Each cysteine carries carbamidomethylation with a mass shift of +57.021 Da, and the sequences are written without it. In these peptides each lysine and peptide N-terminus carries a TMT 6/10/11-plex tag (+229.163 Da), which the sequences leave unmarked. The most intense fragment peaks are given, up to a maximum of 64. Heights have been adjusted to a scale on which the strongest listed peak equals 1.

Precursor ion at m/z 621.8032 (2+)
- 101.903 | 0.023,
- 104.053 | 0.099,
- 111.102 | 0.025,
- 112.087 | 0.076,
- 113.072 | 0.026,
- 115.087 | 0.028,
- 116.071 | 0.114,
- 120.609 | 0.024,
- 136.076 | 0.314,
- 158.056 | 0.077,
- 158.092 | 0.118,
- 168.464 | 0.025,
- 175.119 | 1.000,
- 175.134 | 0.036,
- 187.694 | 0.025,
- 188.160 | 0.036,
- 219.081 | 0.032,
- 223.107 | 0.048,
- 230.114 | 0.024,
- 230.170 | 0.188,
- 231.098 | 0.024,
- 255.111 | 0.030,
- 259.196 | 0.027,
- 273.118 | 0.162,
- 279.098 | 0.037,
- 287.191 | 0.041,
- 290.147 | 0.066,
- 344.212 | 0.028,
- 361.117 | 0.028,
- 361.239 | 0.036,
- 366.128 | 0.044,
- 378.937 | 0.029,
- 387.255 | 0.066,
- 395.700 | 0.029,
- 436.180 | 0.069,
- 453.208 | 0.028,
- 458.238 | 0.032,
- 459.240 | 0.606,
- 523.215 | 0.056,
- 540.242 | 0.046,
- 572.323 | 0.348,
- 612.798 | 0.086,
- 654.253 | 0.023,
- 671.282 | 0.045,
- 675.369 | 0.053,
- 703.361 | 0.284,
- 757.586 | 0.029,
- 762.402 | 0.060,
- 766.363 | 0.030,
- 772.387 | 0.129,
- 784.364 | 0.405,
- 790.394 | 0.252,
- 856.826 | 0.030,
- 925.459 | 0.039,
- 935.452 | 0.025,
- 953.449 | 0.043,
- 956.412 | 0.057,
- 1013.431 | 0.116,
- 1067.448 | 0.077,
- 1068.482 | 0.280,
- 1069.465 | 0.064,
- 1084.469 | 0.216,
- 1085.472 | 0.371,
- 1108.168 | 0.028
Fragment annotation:
175.119: y1
290.147: y2
453.208: y3
540.242: y4
671.282: y5
784.364: y6
956.412: y8
287.191: b1
344.212: b2
459.240: b3
572.323: b4
703.361: b5
790.394: b6
953.449: b7
1068.482: b8
158.092: y1-NH3
273.118: y2-NH3
436.180: y3-NH3
523.215: y4-NH3
654.253: y5-NH3
772.387: b6-H2O
935.452: b7-H2O
259.196: a1
675.369: a5
762.402: a6
925.459: a7
612.798: precursor-H2O^2
219.081: int(MS)
279.098: int(YD)
366.128: int(SYD)
104.053: Imm-M
112.087: Imm-R-NH3
136.076: Imm-Y
230.170: cleaved tag
Ranked matches:
1. GGDLMSYDR [99%]
PTMs: only the fixed ones | Precursor error: +0.4 ppm | Backbone bonds with an ion: 8 of 8 | Precursor neutral mass: 1241.592 Da | Residues the ladder does not order: none

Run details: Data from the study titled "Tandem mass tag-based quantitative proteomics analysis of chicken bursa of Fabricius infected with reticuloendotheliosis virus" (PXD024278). The sample was taken from Gallus gallus. Bursa ground in liquid nitrogen, TCA/acetone precipitation, SDS lysis, trypsin digestion, TMT labelling and pooling, high-pH reversed-phase fractionation into 6 fractions; nanoLC (EASY-nLC 1000) Q Exactive Plus DDA. Experimental condition: strain: specific-pathogen-free chicken; material: bursa of Fabricius; fraction: 5. The proteins had been digested by trypsin. MS instrument: Q Exactive Plus | fragmentation: HCD.